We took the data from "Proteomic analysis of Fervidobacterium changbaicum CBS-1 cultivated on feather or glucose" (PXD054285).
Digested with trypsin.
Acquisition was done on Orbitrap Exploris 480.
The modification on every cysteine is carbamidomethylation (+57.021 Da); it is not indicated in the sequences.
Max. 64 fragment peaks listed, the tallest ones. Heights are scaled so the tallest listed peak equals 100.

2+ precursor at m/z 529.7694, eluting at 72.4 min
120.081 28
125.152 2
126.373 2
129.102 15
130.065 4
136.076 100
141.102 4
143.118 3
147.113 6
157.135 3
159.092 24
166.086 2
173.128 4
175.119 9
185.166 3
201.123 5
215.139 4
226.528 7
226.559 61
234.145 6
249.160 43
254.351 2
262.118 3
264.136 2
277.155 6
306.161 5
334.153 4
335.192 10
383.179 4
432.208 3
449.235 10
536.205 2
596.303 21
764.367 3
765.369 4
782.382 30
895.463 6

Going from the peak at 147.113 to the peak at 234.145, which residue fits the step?
Observed 87.032, residue mass 87.032, matched to serine (S).

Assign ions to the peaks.
y1 +K 147.113, y2 +S 234.145, y3 +T 335.192, y4 +N 449.235, y5 +F 596.303, y6 +W 782.382, y7 +L 895.463, b2 +YL 277.155, y1-H2O 129.102, y4-NH3 432.208, y6-H2O 764.367, y6-NH3++ 383.179, a2 249.160, int FN 262.118, int WF-CO 306.161, int WF 334.153, immonium F 120.081, immonium Y 136.076, immonium W 159.092

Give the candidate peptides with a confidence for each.
1. YLWFNTSK (almost certain)

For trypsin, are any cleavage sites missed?
No site was missed.

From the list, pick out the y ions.
y1, y2, y3, y4, y5, y6 and y7.

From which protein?
YjbQ family protein (CBS1_08065, A0ABX5QT26), residues 7 to 14.

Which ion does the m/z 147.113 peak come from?
At m/z 147.113 the ion is y1, which denotes the last residue (K), charge 1+.